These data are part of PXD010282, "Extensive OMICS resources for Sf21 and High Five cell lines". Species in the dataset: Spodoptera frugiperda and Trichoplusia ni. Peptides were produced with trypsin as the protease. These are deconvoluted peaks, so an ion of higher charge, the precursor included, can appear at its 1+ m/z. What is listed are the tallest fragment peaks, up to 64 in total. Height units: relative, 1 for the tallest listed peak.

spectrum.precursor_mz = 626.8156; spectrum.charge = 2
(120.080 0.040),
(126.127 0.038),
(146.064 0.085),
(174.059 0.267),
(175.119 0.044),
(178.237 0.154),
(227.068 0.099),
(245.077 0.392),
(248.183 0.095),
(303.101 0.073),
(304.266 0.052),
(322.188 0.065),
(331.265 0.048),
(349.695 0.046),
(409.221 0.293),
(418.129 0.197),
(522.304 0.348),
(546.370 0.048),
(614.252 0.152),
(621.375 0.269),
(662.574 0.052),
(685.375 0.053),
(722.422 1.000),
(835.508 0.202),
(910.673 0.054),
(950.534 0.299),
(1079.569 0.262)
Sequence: [Acetyl]-MSWRQISFR - 99%
PTMs: acetylation on the N-terminus
Elemental formula: C56H85N17O14S
Calculated mass: 1251.6183 Da
Error: -1.3 ppm
Backbone bonds with an ion: 5 of 8
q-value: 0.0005
Protein match: Multiple C2 and transmembrane domain-containing protein isoform X1 (LOC118262198, A0A9R0CTY1)
Residues: 1-9
Species: Spodoptera frugiperda
Labelled peaks:
175.119  y1 +R
322.188  y2 +F
409.221  y3 +S
522.304  y4 +I
1079.569  y8
174.059  b1 +[Acetyl]-M
146.064  a1
120.080  Imm-F